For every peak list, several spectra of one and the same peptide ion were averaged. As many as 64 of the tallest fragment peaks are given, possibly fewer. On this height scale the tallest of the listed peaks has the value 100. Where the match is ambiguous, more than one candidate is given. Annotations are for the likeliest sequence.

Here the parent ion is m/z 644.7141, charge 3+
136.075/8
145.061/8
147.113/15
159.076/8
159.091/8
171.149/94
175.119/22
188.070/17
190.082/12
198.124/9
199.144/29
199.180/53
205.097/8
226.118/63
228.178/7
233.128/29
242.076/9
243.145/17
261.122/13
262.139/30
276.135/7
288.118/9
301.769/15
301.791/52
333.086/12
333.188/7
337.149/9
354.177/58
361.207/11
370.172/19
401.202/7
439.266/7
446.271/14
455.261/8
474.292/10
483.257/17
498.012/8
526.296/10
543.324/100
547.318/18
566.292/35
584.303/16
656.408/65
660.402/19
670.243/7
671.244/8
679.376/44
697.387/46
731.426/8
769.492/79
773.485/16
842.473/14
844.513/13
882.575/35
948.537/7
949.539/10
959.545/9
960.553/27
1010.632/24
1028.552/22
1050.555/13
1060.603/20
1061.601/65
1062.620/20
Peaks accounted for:
175.119	y1
446.271	y4
543.324	y5
656.408	y6
769.492	y7
882.575	y8
1010.632	y9
370.172	b4
483.257	b5
584.303	b6
697.387	b7
1050.555	b10
526.296	y5-NH3
566.292	b6-H2O
679.376	b7-H2O
455.261	a5
354.177	int. PQQ
Interpretation: PGSQLTIPQQLILPATVR - 0.99
Mods: none; Molecular formula: C87H150N24O25; Theoretical neutral mass: 1931.1204 Da; Share of listed intensity explained: 41%; Cleavages seen: 11 of 17; Stretches of unproven order: P1-Q4, P8-Q9, A15-V17

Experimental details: Organism(s): Escherichia coli. The data were collected using HCD fragmentation.